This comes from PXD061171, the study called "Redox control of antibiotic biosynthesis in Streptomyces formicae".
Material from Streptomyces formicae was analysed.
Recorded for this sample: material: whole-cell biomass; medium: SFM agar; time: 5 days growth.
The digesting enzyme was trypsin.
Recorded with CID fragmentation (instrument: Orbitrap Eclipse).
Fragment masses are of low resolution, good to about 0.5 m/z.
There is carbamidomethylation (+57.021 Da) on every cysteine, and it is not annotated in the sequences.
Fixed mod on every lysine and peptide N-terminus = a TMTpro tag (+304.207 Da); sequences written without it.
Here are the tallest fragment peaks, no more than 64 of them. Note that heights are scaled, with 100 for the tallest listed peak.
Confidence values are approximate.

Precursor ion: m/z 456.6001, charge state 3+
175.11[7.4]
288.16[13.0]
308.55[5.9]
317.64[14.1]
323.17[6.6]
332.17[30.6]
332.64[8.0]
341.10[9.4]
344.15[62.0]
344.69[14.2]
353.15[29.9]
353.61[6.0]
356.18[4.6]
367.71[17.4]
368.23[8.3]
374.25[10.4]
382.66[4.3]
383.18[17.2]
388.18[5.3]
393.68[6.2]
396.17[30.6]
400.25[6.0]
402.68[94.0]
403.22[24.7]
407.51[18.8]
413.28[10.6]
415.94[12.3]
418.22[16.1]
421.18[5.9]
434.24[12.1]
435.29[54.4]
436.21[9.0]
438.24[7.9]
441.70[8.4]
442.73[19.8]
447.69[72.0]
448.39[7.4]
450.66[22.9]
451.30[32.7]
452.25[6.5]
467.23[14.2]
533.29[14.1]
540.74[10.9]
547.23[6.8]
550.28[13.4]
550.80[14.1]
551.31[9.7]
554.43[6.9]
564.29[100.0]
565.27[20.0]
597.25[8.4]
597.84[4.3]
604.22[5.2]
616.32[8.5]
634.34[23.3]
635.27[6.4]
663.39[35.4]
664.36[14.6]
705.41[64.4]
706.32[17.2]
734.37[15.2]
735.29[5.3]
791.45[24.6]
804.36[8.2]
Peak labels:
| m/z | ion |
|---|---|
| 564.29 | y4 |
| 402.68 | b5²⁺ |
| 705.41 | b4 |
| 344.15 | b4-H2O²⁺ |
| 435.29 | y3 |
| 663.39 | y5 |
| 332.17 | y5²⁺ |
| 353.15 | b4²⁺ |
| 634.34 | b3 |
| 450.66 | parent-H2O³⁺ |
| 565.27 | y4 iso1 |
| 367.71 | y6²⁺ |
| 706.32 | b4 iso1 |
| 418.22 | y7²⁺ or y3-NH3 |
| 734.37 | y6 |
| 664.36 | y5 iso1 |
| 467.23 | b6²⁺ |
| 533.29 | b2 |
| 288.16 | y2 |
| 434.24 | b1 |
| 540.74 | b7²⁺ |
| 436.21 | y3 iso1 |
| 616.32 | b3-H2O |
| 597.25 | b8²⁺ |
| 175.11 | y1 |
| 323.17 | y5-H2O²⁺ |
| 635.27 | b3 iso1 |
| 393.68 | b5-H2O²⁺ |
| 735.29 | y6 iso1 |
Peptide matches:
1) EVTAVEFLR (confidence 99%)
Mods: only the fixed ones
Formula: C56[13C]7H103N13[15N]2O18
Calculated monoisotopic mass: 1366.7781 Da
Mass error: +0.3 ppm
Explained intensity: 61%
Cleavages seen: 8 of 8
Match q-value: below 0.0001
Protein's organism: Streptomyces formicae
Stretches of unproven order: none